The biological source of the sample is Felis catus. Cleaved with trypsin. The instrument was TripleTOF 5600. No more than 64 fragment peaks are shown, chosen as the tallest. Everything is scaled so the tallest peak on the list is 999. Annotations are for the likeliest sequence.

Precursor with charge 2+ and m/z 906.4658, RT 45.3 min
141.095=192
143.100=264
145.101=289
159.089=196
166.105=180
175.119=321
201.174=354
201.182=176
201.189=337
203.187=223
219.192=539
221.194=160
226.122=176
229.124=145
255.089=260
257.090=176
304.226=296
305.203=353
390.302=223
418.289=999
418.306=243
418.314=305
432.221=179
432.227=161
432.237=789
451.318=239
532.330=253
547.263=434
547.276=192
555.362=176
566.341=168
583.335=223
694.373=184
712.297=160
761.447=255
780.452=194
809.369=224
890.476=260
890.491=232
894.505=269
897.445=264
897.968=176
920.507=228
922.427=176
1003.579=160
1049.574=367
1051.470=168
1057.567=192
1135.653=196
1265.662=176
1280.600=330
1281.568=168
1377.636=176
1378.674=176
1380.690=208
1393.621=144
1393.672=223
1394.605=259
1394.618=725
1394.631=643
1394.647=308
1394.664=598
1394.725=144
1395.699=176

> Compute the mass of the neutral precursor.
1810.917 Da [(m/z − 1.00728) × 2].

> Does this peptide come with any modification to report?
Yes, the peptide carries an iTRAQ 8-plex tag on the N-terminus.

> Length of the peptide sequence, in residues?
12 residues in total.

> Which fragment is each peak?
175.12 y1, 432.24 y3, 547.26 y4, 809.37 y6, 922.43 y7, 1051.47 y8, 1280.60 y10, 1394.63 y11, 418.29 b1, 532.33 b2, 761.45 b4, 890.49 b5, 1003.58 b6, 1265.66 b8, 1380.69 b9, 390.30 a1, 897.45 parent-H2O²⁺, 897.97 parent-NH3²⁺, 159.09 imm W

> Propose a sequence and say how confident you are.
1. (+304.21)-LNTQEIFDDWAR (prob. 0.99)

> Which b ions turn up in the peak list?
b1, b2, b4, b5, b6, b8 and b9.

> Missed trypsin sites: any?
No missed cleavages.